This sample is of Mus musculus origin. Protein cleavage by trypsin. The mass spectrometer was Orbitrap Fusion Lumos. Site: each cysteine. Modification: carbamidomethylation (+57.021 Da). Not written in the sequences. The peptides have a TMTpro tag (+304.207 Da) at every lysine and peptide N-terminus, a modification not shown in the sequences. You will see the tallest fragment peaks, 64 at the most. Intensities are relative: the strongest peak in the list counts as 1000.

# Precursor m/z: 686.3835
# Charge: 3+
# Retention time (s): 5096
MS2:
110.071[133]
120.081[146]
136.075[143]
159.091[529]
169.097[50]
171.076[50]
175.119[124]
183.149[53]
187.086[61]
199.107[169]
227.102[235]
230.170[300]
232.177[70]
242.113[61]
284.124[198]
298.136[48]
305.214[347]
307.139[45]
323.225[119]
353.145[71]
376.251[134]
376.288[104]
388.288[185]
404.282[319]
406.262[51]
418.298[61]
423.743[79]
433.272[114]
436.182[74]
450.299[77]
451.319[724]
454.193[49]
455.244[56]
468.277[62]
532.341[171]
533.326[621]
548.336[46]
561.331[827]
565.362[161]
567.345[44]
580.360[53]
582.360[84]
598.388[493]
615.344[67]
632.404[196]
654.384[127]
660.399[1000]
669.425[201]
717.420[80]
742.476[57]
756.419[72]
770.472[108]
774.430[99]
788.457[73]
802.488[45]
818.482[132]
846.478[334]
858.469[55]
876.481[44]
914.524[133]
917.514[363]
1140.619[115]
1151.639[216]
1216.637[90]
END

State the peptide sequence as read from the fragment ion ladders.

Precursor m/z 686.3835 at 3+ works out to 2056.129 Da neutral mass.

From the C-terminus, the y series, with water plus one proton (19.018) as its origin:
y1 451.319: +432.301 = K(+304.21)
y2 598.388: +147.069 = F
y3 669.425: +71.037 = A
y4 770.472: +101.047 = T
y6 914.524: +144.052 = possibly G + S
y8 1140.619: +226.095 = possibly E + P
Last y ion to whole peptide (MH+): 916.52 = a stretch of undetermined residues

The b-ion series, read from the N-terminus, with a start of 1.007 (one proton):
b1 376.251: +375.244 = A with the terminal +304.21
b2 433.272: +57.021 = G
b3 561.331: +128.059 = Q
b4 660.399: +99.068 = V
b5 846.478: +186.079 = W
b6 917.514: +71.036 = A

Combined: AGQVWA{226.095}{144.052}TAFK. These steps give only the mass of each gap.

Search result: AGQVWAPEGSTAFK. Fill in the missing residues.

- PE: calculated 226.095, observed 226.095
- GS: calculated 144.053, observed 144.052
Whole peptide: calculated 2056.124 Da, measured 2056.129.

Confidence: secure, 99%
Explained peaks: 120.081: imm. F; 159.091: imm. W; 169.097: int(AP); 199.107: int(PE-CO); 227.102: int(PE); 284.124: int(PEG); 305.214: tag ion; 376.251: b1; 433.272: b2; 451.319: y1; 561.331: b3; 598.388: y2; 632.404: a4; 660.399: b4; 669.425: y3; 770.472: y4; 818.482: a5; 846.478: b5; 914.524: y6; 917.514: b6; 1140.619: y8